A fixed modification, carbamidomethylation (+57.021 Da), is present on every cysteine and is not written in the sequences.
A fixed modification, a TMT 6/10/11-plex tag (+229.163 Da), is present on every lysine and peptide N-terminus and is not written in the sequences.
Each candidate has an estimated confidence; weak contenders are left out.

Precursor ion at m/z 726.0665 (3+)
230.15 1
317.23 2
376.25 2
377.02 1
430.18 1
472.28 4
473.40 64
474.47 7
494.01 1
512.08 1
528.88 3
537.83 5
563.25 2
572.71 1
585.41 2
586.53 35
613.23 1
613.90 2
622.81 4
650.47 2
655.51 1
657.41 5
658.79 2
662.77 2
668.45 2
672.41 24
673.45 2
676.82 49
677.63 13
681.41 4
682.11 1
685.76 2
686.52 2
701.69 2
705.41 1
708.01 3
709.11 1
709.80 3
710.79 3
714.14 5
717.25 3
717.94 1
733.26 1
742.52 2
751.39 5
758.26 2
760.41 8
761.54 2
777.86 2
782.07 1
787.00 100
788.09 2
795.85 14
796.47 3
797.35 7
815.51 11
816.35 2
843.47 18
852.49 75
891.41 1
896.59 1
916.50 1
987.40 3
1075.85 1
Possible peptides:
#1 SPDSSNVASSTVGTALPK, probability 0.99
Mods: only the fixed ones
Calculated mass: 2175.1789 Da
Cleavages seen: 8 of 17
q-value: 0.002
Protein: HECT domain E3 ubiquitin protein ligase 4 (Hectd4, E9Q2E4)
Location: 2765-2782
Order taken from the database: S1-A8, S10-V12
Peak annotations: 376.25 (y1), 473.40 (y2), 474.47 (y2 isotope), 528.88 (b9-H2O++), 537.83 (b9++), 586.53 (y3), 657.41 (y4), 672.41 (b12-H2O++), 681.41 (b12++), 709.80 (b13++), 751.39 (b14-H2O++), 760.41 (b14++), 787.00 (b15-H2O++), 795.85 (b15++), 815.51 (y6), 816.35 (y6 isotope), 843.47 (b16-H2O++), 852.49 (b16++), 987.40 (b8)

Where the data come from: The study covers Homo sapiens and Mus musculus. Experimental condition: material: sorted blood reticulocytes; method: TMT multiplexed, SPS-MS3 with FAIMS; fraction: BPRP fraction 04. Digest: trypsin. MS2 fragmentation method: CID. The fragment scans are low resolution (about ±0.5 m/z).